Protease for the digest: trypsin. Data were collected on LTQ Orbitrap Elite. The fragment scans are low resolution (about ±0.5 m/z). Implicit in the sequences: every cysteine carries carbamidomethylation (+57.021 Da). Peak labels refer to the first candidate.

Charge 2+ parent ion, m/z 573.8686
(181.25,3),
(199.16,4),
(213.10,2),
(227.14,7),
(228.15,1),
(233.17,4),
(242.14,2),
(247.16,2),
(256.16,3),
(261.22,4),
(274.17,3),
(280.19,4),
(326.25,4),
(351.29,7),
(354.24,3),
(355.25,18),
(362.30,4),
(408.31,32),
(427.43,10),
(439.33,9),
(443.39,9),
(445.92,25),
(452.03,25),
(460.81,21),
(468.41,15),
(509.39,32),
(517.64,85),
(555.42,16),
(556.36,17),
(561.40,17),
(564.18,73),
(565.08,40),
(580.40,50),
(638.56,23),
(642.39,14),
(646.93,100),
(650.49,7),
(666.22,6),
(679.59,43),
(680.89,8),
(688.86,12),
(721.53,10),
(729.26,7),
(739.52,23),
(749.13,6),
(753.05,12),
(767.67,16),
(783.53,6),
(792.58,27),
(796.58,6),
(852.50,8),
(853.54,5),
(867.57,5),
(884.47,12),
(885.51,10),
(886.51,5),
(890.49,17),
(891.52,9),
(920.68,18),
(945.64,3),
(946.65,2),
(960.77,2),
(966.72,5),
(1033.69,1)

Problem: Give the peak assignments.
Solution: 181.25 (y1); 280.19 (y2); 351.29 (y3); 408.31 (y4); 509.39 (y5); 580.40 (y6); 679.59 (y7); 792.58 (y8); 920.68 (y9); 460.81 (y9++); 1033.69 (y10); 517.64 (y10++); 227.14 (b2); 355.25 (b3); 468.41 (b4); 638.56 (b6); 739.52 (b7); 796.58 (b8); 867.57 (b9); 966.72 (b10); 452.03 (y9-H2O++); 721.53 (b7-H2O); 199.16 (a2)

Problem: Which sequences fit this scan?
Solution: ILQLVATGAVR(+6.02)
Confidence: 99%

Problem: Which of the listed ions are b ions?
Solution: b2, b3, b4, b6, b7, b8, b9 and b10.

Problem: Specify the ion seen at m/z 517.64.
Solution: That peak, m/z 517.64, is y10++: the last 10 residues (LQLVATGAVR), charge 2+.

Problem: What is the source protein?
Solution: Glutamine--tRNA ligase (QARS1, P47897), residues 499 to 509.

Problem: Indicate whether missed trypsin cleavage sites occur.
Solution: No missed cleavages.